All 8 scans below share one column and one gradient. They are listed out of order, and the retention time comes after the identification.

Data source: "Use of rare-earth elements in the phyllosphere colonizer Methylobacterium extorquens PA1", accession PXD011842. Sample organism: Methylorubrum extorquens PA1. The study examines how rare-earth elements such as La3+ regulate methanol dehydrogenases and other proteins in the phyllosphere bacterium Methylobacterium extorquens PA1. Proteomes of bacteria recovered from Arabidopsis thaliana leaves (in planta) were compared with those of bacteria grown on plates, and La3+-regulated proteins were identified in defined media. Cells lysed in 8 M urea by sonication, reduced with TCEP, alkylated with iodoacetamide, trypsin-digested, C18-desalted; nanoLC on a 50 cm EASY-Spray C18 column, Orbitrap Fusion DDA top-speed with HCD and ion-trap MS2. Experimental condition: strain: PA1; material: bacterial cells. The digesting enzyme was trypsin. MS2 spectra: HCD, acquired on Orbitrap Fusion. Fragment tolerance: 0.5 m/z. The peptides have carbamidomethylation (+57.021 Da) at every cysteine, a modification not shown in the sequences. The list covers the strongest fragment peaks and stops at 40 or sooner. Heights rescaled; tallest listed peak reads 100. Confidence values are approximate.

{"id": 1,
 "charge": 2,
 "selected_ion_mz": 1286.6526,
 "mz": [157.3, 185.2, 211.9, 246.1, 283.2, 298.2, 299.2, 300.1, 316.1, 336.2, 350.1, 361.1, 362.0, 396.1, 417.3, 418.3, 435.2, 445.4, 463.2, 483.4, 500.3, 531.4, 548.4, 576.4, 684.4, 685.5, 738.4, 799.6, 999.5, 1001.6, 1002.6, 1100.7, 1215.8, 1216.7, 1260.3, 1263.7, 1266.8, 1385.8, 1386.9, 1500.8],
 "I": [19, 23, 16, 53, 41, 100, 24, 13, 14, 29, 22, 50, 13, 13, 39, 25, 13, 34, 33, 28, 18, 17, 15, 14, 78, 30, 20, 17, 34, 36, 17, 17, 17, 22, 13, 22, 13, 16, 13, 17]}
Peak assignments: 246.1 is y2 +AR, 361.1 is y3 +D, 684.4 is y6 +PLI, 799.6 is y7 +D, 1001.6 is y9 +SD, 1100.7 is y10 +V, 1215.8 is y11 +D, 1385.8 is y13 +GI, 1500.8 is y14 +D, 999.5 is y19 2+, 185.2 is b2 +AL, 298.2 is b3 +L, 445.4 is b4 +F, 576.4 is b5 +M, 417.3 is a4, 548.4 is a5, 1216.7 is a12, 157.3 is a2 or y1-H2O, 362.0 is y3 M+1, 685.5 is y6 M+1, 1002.6 is y9 M+1, 1386.9 is y13 M+1
Peptide candidates: {"ALLFMPNALTDGIDVSDDPLIDAR": 0.99}
RT: 107.6 min

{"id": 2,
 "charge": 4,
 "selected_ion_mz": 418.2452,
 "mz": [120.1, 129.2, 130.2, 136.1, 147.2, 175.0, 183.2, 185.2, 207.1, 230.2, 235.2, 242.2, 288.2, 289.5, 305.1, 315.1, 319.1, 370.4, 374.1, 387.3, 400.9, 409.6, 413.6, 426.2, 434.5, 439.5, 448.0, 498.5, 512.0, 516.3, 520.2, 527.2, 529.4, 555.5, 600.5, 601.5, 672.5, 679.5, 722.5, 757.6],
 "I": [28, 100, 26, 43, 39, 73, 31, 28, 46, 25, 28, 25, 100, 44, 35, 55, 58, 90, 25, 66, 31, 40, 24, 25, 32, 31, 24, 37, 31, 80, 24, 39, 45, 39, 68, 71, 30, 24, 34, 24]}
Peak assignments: 175.0 is y1 +R, 288.2 is y2 +L, 387.3 is y3 +V, 516.3 is y4 +E, 757.6 is y7 +AGL, 672.5 is b7, 400.9 is b8 2+ +K
Peptide candidates: {"QATKDAGKIAGLEVLR": 0.99}
RT: 39.7 min

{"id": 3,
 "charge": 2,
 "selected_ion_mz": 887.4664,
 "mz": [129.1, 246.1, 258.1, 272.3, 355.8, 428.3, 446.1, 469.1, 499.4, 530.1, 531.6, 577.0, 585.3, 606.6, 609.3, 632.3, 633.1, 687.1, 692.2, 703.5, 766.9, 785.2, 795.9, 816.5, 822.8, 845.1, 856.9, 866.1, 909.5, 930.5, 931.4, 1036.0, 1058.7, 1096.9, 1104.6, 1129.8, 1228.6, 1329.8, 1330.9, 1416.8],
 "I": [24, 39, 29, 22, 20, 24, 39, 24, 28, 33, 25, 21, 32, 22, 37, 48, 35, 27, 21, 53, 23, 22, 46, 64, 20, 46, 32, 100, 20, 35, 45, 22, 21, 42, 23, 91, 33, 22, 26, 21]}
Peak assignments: 246.1 is y2 +AR, 446.1 is y4 +TV, 632.3 is y5 +W, 703.5 is y6 +A, 816.5 is y7 +L, 930.5 is y8 +N, 1058.7 is y9 +Q, 530.1 is y9 2+, 1228.6 is y11 +VA, 1329.8 is y12 +T, 1416.8 is y13 +S, 428.3 is y4-H2O
Peptide candidates: {"GGVGSSTVAQNLAWTVAR": 0.99}
RT: 66.9 min

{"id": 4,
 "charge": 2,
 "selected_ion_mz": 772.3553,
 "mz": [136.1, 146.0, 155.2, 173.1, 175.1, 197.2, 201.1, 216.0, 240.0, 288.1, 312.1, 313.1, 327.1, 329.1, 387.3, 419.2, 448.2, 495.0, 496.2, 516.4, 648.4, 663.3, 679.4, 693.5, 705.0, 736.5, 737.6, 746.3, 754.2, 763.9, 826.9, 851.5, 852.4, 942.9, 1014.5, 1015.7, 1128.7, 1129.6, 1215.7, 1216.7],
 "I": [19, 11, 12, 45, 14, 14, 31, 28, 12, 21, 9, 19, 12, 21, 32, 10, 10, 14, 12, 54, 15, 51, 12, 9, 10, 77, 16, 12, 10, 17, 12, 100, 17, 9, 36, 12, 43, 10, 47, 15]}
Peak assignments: 175.1 is y1 +R, 288.1 is y2 +L, 387.3 is y3 +V, 516.4 is y4 +E, 679.4 is y5 +Y, 736.5 is y6 +G, 851.5 is y7 +D, 1014.5 is y8 +Y, 1128.7 is y9 +N, 1215.7 is y10 +S, 201.1 is b2 +AE, 329.1 is b3 +Q, 663.3 is y11-H2O 2+, 312.1 is b3-NH3, 173.1 is a2, 136.1 is immonium Y, 737.6 is y6 M+1, 852.4 is y7 M+1, 1129.6 is y9 M+1, 1216.7 is y10 M+1
Peptide candidates: {"AEQSNYDGYEVLR": 0.99}
RT: 48.0 min

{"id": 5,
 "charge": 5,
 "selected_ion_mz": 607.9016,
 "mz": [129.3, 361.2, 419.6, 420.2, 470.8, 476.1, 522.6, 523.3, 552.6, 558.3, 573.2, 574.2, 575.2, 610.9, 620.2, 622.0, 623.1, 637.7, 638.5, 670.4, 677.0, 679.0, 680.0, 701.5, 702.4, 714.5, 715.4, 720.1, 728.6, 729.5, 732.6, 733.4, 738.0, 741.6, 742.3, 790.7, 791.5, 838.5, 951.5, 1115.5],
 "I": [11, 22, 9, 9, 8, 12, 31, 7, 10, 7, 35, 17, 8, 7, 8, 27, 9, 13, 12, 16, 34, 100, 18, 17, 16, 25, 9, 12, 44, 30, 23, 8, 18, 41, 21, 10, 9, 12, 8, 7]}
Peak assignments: 361.2 is y3 +GER, 476.1 is y4 +D, 573.2 is y5 +P, 701.5 is y6 +Q, 838.5 is y7 +H, 951.5 is y8 +L, 620.2 is y10 2+ +WT, 677.0 is y12 2+ +GG, 741.6 is y13 2+ +E, 714.5 is b6, 558.3 is b9 2+ +RDE, 622.0 is b11 2+ +AG, 679.0 is b12 2+ +N, 728.6 is b13 2+ +V, 610.9 is y10-H2O 2+, 732.6 is y13-H2O 2+, 574.2 is y5 M+1, 715.4 is b6 M+1
Peptide candidates: {"IKNQMVRDEAGNVVEGGWTLHQPDGER": 0.99}
RT: 48.6 min

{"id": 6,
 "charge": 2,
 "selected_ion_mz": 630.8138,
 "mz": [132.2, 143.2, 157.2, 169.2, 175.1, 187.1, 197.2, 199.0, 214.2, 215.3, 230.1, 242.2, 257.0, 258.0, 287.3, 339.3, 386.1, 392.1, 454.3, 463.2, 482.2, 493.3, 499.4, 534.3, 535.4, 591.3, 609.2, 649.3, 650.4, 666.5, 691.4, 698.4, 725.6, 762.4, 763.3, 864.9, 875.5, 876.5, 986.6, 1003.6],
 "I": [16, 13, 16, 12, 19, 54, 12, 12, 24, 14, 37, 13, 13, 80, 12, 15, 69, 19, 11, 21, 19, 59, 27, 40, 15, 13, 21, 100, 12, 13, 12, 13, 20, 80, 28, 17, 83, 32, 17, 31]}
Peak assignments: 175.1 is y1 +R, 392.1 is y3 +GC, 463.2 is y4 +A, 534.3 is y5 +A, 649.3 is y6 +D, 762.4 is y7 +I, 875.5 is y8 +L, 1003.6 is y9 +Q, 258.0 is b2 +AW, 386.1 is b3 +Q, 157.2 is y1-H2O, 986.6 is y9-NH3, 482.2 is b4-NH3, 230.1 is a2, 535.4 is y5 M+1, 650.4 is y6 M+1, 763.3 is y7 M+1, 876.5 is y8 M+1
Peptide candidates: {"AWQLIDAAGCR": 0.99}
RT: 59.8 min

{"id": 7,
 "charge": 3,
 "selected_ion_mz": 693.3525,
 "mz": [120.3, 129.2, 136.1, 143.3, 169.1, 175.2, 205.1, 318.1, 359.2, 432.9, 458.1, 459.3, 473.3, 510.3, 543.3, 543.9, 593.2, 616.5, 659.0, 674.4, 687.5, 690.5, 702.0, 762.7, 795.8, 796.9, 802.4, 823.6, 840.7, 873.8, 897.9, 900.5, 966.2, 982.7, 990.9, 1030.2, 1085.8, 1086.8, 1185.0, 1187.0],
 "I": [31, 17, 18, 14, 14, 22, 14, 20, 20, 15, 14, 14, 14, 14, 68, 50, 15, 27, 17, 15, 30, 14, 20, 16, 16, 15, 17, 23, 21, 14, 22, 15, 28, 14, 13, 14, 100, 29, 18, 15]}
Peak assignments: 175.2 is y1 +R, 459.3 is y7 2+, 1085.8 is y9 +PA, 543.3 is y9 2+, 1185.0 is y10 +V, 593.2 is y10 2+, 702.0 is y12 2+ +SM, 823.6 is y15 2+ +GGE, 966.2 is y18 2+ +GLD, 205.1 is b2 +FG, 318.1 is b3 +L, 687.5 is precursor-H2O 3+, 120.3 is immonium F, 1086.8 is y9 M+1
Peptide candidates: {"FGLDGGESMVPAMEQIIKR": 0.99}
RT: 82.4 min

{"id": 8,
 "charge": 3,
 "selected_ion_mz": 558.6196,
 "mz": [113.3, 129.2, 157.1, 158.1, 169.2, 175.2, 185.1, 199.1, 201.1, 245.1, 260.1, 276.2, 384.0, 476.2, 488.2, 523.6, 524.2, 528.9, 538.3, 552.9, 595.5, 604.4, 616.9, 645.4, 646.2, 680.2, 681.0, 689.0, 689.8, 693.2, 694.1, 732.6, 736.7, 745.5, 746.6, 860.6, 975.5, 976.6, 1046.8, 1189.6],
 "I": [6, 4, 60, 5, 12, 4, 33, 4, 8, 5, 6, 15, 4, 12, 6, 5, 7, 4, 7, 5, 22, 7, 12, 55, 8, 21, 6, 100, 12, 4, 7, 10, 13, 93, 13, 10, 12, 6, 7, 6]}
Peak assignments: 175.2 is y1 +R, 276.2 is y2 +T, 476.2 is y4 +AE, 604.4 is y5 +Q, 732.6 is y6 +Q, 860.6 is y7 +K, 975.5 is y8 +D, 488.2 is y8 2+, 1046.8 is y9 +A, 616.9 is y11 2+ +DA, 645.4 is y12 2+ +G, 689.0 is y13 2+ +S, 745.5 is y14 2+ +L, 185.1 is b2 +AL, 736.7 is y14-H2O 2+, 157.1 is a2 or y1-H2O, 680.2 is y13-H2O 2+ or y13-NH3 2+, 552.9 is precursor-H2O 3+, 976.6 is y8 M+1
Peptide candidates: {"ALLSGDAADKQQAETR": 0.99}
RT: 24.3 min